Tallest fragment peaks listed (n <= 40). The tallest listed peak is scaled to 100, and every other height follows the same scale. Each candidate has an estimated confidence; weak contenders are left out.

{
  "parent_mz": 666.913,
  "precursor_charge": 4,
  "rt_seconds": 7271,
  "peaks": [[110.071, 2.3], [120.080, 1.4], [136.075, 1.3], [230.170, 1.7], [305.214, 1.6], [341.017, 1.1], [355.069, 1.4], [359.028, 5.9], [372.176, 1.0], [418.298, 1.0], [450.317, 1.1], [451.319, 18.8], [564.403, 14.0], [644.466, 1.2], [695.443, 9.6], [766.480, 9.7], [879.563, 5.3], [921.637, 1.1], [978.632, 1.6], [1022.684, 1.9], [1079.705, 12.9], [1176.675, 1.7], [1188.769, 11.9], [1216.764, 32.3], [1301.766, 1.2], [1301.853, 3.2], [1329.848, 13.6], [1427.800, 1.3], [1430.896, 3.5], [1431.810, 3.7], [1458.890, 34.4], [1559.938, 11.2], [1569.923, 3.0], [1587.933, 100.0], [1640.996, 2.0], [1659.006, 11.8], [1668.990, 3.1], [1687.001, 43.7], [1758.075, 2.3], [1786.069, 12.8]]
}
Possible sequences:
1. [TMTpro]-K[TMTpro]ALTGHLEEVVLAMLK[TMTpro] (confidence 0.99)
PTMs: a TMTpro tag on the N-terminus, a TMTpro tag on K1 and a TMTpro tag on K16
Elemental formula: C103[13C]21H213N23[15N]6O31S
Monoisotopic mass: 2663.6230 Da
Matched intensity: 93%
Bond coverage: 13 of 15
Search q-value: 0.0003
Protein: Annexin A1 (Anxa1, P10107)
Protein positions: 98-113
Taxon: Mus musculus
Neutral mass: 2663.623 Da
Stretches of unproven order: K1-L3
Fragment annotation: 110.071 = imm H, 305.214 = cleaved tag, 372.176 = internal-LEE, 451.319 = y1, 564.403 = y2, 695.443 = y3, 766.480 = y4, 879.563 = y5, 921.637 = b3, 978.632 = y6, 1022.684 = b4, 1079.705 = b5, 1188.769 = a6, 1216.764 = b6, 1301.853 = a7, 1329.848 = b7, 1430.896 = a8, 1458.890 = b8, 1559.938 = a9, 1569.923 = b9-18, 1587.933 = b9, 1659.006 = a10, 1668.990 = b10-18, 1687.001 = b10, 1758.075 = a11, 1786.069 = b11

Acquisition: The analysed material came from Mus musculus. Experimental condition: material: chondrocytes; extract: total protein (unenriched); fraction: 01. Cleavage enzyme: trypsin. Spectra were acquired on Orbitrap Fusion Lumos.